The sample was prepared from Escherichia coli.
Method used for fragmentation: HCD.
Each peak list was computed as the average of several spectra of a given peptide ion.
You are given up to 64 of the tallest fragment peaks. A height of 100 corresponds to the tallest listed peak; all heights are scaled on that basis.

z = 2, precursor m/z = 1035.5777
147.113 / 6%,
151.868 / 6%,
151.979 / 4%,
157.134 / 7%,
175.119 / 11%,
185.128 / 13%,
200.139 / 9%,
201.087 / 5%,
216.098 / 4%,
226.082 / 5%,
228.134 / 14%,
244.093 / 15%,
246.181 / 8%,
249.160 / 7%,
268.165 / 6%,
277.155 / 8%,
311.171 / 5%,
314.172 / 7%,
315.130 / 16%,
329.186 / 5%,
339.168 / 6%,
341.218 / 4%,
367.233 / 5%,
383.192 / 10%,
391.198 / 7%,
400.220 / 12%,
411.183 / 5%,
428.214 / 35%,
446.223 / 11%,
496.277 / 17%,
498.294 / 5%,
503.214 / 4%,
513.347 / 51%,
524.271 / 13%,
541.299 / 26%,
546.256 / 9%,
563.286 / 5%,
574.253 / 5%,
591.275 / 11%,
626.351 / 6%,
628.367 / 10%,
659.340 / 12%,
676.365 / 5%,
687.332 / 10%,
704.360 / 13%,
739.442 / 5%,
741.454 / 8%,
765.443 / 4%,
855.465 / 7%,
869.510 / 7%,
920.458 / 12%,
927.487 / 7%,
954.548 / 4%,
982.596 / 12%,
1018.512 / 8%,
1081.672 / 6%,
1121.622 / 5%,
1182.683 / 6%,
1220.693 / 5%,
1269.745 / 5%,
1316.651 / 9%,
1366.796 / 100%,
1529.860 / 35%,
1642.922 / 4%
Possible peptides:
1. LAENIYPSTVLQLDPAVVK (0.99)
Chemical formula: C95H156N22O29
Theoretical neutral mass: 2069.1409 Da
Matched intensity: 74%
Source protein: PEP-dependent dihydroxyacetone kinase, phosphoryl donor subunit DhaM (dhaM, P37349)
Location: 400-418
Organism: Escherichia coli
Fragment matches:
147.113 / 6% = y1,
151.868 / 6% = n/a,
151.979 / 4% = n/a,
157.134 / 7% = a2,
175.119 / 11% = n/a,
185.128 / 13% = b2,
200.139 / 9% = internal NI-CO,
201.087 / 5% = internal AE,
216.098 / 4% = internal EN-CO,
226.082 / 5% = internal EN-H2O,
228.134 / 14% = internal NI,
244.093 / 15% = internal EN,
246.181 / 8% = y2,
249.160 / 7% = internal IY-CO,
268.165 / 6% = internal PAV,
277.155 / 8% = internal IY,
311.171 / 5% = n/a,
314.172 / 7% = b3,
315.130 / 16% = internal AEN,
329.186 / 5% = n/a,
339.168 / 6% = n/a,
341.218 / 4% = internal VLQ,
367.233 / 5% = internal PAVV,
383.192 / 10% = internal DPAV,
391.198 / 7% = internal NIY,
400.220 / 12% = a4,
411.183 / 5% = b4-NH3,
428.214 / 35% = b4,
446.223 / 11% = n/a,
496.277 / 17% = n/a,
498.294 / 5% = internal PSTVL,
503.214 / 4% = n/a,
513.347 / 51% = y5,
524.271 / 13% = b5-NH3,
541.299 / 26% = b5,
546.256 / 9% = n/a,
563.286 / 5% = n/a,
574.253 / 5% = n/a,
591.275 / 11% = n/a,
626.351 / 6% = internal PSTVLQ,
628.367 / 10% = y6,
659.340 / 12% = n/a,
676.365 / 5% = a6,
687.332 / 10% = b6-NH3,
704.360 / 13% = b6,
739.442 / 5% = n/a,
741.454 / 8% = y7,
765.443 / 4% = n/a,
855.465 / 7% = n/a,
869.510 / 7% = y8,
920.458 / 12% = n/a,
927.487 / 7% = n/a,
954.548 / 4% = n/a,
982.596 / 12% = y9,
1018.512 / 8% = n/a,
1081.672 / 6% = y10,
1121.622 / 5% = n/a,
1182.683 / 6% = n/a,
1220.693 / 5% = n/a,
1269.745 / 5% = y12,
1316.651 / 9% = n/a,
1366.796 / 100% = y13,
1529.860 / 35% = y14,
1642.922 / 4% = n/a